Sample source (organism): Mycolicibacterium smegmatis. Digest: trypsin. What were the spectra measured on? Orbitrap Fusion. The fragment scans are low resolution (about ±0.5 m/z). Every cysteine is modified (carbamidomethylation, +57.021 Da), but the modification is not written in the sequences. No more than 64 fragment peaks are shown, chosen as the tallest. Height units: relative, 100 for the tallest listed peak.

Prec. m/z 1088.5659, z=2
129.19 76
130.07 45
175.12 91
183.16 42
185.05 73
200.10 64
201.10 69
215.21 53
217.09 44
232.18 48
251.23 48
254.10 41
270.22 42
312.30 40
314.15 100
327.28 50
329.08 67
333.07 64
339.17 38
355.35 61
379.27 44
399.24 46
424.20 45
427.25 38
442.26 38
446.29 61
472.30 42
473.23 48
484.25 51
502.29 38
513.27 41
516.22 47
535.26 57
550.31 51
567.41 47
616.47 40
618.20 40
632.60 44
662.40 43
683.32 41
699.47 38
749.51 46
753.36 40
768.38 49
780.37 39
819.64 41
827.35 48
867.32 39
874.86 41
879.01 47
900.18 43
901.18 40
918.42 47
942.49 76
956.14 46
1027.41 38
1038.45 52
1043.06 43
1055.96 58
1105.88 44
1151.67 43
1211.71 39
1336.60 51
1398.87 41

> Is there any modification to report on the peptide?
No reportable modification.

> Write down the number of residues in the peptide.
Number of residues: 21.

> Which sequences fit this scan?
  IAELLGQDGQLTAIAFSDGTR (confident, 99%)

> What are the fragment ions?
* 175.12 = y1
* 185.05 = b2
* 314.15 = b3
* 333.07 = y3
* 427.25 = b4
* 535.26 = y5
* 753.36 = y7
* 1038.45 = y10
* 1151.67 = y11
* 1336.60 = y13

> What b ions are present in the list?
b2, b3 and b4.